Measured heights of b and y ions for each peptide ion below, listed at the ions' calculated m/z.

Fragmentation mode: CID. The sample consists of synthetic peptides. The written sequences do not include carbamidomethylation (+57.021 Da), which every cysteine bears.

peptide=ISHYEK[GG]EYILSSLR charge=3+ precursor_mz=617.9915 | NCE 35
288.2030 = 2 = y2
338.1823 = 3 = b3
375.2350 = 14 = y3
426.2529 = 3 = y7²⁺
436.7167 = 5 = b6²⁺
462.2671 = 63 = y4
490.7742 = 1 = y8²⁺
501.2456 = 20 = b4
575.3511 = 100 = y5
582.7697 = 40 = b8²⁺
611.8431 = 1 = y9²⁺
630.2882 = 14 = b5
639.3117 = 45 = b9²⁺
688.4352 = 37 = y6
695.8537 = 36 = b10²⁺
739.3698 = 17 = b11²⁺
757.8961 = 9 = y11²⁺
782.8857 = 2 = b12²⁺
826.4255 = 5 = y12²⁺
839.4278 = 2 = b13²⁺
851.4985 = 14 = y7
869.9416 = 6 = y13²⁺
872.4261 = 5 = b6
980.5411 = 2 = y8
1001.4687 = 8 = b7
1164.5320 = 4 = b8

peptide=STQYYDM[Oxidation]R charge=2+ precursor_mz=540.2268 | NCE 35
175.1190 = 2 = y1
189.0870 = 5 = b2
300.6259 = 3 = y4²⁺
317.1456 = 10 = b3
322.1544 = 22 = y2
437.1813 = 55 = y3
446.1869 = 100 = y6²⁺
480.2089 = 23 = b4
496.7108 = 7 = y7²⁺
600.2446 = 47 = y4
643.2722 = 10 = b5
758.2991 = 11 = b6
763.3079 = 81 = y5
891.3665 = 23 = y6
905.3345 = 2 = b7

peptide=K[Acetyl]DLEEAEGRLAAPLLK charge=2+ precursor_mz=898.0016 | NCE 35
260.1969 = 2 = y2
286.1397 = 3 = b2
373.2809 = 1 = y3
399.2238 = 5 = b3
469.8109 = 2 = y9²⁺
470.3337 = 35 = y4
528.2664 = 4 = b4
535.7593 = 2 = b9²⁺
541.3708 = 12 = y5
569.8508 = 2 = y11²⁺
612.4079 = 5 = y6
627.8199 = 4 = b11²⁺
634.3721 = 4 = y12²⁺
657.3090 = 6 = b5
663.3384 = 5 = b12²⁺
698.8934 = 2 = y13²⁺
711.8648 = 8 = b13²⁺
725.4920 = 5 = y7
728.3461 = 2 = b6
755.4354 = 41 = y14²⁺
768.4069 = 10 = b14²⁺
812.9489 = 3 = y15²⁺
824.9489 = 10 = b15²⁺
857.3887 = 3 = b7
881.5931 = 4 = y8
938.6146 = 19 = y9
1067.6571 = 7 = y10
1070.5112 = 7 = b9
1138.6942 = 15 = y11
1183.5953 = 6 = b10
1254.6324 = 30 = b11
1267.7368 = 12 = y12
1325.6696 = 100 = b12
1396.7794 = 3 = y13
1422.7223 = 1 = b13
1509.8635 = 1 = y14
1535.8064 = 15 = b14
1624.8905 = 1 = y15
1648.8905 = 14 = b15

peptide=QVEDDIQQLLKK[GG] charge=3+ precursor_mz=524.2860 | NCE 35
228.1343 = 3 = b2
251.6710 = 4 = y3²⁺
308.2130 = 8 = y4²⁺
357.1768 = 2 = b3
372.2423 = 16 = y5²⁺
389.2507 = 34 = y2
436.2716 = 34 = y6²⁺
472.2038 = 2 = b4
492.8137 = 46 = y7²⁺
502.3347 = 100 = y3
550.3271 = 31 = y8²⁺
587.2308 = 18 = b5
607.8406 = 78 = y9²⁺
615.4188 = 54 = y4
655.8512 = 3 = b11²⁺
672.3619 = 68 = y10²⁺
700.3148 = 16 = b6
721.8961 = 4 = y11²⁺
743.4774 = 52 = y5
828.3734 = 4 = b7
871.5359 = 5 = y6
956.4319 = 10 = b8
1069.5160 = 2 = b9
1182.6001 = 1 = b10